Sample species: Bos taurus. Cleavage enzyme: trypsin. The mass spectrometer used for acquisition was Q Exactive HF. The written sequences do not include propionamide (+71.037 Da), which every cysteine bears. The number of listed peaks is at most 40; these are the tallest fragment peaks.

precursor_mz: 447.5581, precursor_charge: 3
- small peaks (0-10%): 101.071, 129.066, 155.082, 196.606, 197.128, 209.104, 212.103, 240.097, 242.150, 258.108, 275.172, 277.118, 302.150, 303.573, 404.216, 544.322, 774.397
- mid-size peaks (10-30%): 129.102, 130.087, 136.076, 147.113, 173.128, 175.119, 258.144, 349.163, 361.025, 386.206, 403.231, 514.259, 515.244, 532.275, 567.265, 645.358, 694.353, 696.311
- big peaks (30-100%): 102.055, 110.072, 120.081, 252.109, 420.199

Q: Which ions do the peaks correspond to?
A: {"147.113": "y1", "275.172": "y2", "404.216": "y3", "532.275": "y4", "645.358": "y5", "774.397": "y6", "252.109": "b2", "349.163": "b3", "420.199": "b4", "567.265": "b5", "696.311": "b6", "129.102": "y1-18", "130.087": "y1-17", "258.144": "y2-17", "386.206": "y3-18", "514.259": "y4-18", "515.244": "y4-17", "212.103": "int. NP", "240.097": "int. QE-18", "242.150": "int. LQ", "258.108": "int. QE", "277.118": "int. FE", "101.071": "imm. Q", "102.055": "imm. E", "110.072": "imm. H", "120.081": "imm. F"}

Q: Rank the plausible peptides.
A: HNPAFELQEQK (prob. 0.99)

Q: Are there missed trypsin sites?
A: Count: 0.

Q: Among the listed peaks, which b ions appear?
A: b2, b3, b4, b5 and b6.

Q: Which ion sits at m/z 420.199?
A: Peak at m/z 420.199, assigned b4: the first 4 residues (HNPA), charge 1+.